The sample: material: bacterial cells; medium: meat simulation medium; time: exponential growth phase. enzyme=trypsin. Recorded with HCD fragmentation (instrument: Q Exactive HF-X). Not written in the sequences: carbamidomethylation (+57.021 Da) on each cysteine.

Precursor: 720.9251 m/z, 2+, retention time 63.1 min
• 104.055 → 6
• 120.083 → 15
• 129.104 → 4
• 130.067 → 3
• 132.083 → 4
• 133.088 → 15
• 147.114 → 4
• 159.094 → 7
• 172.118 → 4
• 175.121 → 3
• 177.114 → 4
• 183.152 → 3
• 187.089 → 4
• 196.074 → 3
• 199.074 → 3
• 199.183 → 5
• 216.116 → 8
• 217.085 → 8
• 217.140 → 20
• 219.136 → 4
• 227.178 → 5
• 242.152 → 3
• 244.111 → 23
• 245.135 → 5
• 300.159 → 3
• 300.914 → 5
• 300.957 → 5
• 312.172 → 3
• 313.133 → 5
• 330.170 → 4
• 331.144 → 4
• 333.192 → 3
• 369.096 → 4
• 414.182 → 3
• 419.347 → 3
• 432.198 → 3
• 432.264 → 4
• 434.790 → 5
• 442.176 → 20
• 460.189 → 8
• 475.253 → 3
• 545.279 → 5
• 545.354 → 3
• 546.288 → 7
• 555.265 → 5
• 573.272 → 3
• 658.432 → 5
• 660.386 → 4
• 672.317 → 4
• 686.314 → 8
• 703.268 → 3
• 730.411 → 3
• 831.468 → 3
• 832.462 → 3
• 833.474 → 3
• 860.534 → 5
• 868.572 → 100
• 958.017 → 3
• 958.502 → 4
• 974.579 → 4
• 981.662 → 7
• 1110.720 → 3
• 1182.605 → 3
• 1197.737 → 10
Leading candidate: GWSEIPILIVSAR - almost certain, 99%
Modified residues: none; Bonds covered: 8 of 12; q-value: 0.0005; Protein: Response regulator transcription factor (RAK27_01985, A0AAW9JXL6); Position in protein: 71-83; Order not shown by the fragments: G1-W2, P6-I7, S11-A12
Annotated peaks: 159.09 (immonium W), 175.12 (y1), 199.07 (int SE-H2O), 199.18 (int IL-CO), 216.12 (a2), 217.09 (int SE), 227.18 (int IL), 244.11 (b2), 313.13 (b3-H2O), 330.17 (int SEI), 331.14 (b3), 333.19 (y3), 432.26 (y4), 434.79 (y8 2+), 442.18 (b4-H2O), 460.19 (b4), 545.28 (a5), 555.27 (b5-H2O), 573.27 (b5), 658.43 (y6), 868.57 (y8), 981.66 (y9), 1197.74 (y11)